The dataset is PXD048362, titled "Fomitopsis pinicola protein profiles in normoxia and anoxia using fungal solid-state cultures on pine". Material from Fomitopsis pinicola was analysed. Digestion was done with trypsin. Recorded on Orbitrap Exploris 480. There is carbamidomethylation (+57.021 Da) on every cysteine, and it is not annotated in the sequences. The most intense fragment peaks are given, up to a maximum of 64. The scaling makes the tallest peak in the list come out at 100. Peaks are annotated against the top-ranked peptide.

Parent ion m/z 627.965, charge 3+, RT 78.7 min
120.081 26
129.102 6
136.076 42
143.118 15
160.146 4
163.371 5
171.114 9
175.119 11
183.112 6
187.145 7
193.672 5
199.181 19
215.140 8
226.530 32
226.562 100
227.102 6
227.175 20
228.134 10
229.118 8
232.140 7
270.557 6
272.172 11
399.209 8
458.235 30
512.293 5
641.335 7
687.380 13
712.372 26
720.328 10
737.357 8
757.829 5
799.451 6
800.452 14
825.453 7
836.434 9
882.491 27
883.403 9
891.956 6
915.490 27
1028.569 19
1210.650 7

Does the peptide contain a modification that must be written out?
No.

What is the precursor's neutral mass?
That works out to 1880.873 Da: (m/z − 1.00728) × 3.

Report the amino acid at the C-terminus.
Arginine (R).

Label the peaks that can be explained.
ion	m/z
imm. F	120.081
imm. Y	136.076
y1+	175.119
y2+	232.140
y4+	458.235
y6+	720.328
b6+	737.357
b7+	836.434
y7+	883.403

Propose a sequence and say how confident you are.
KFAQDFVYYFDPEGR
ID confidence: 99%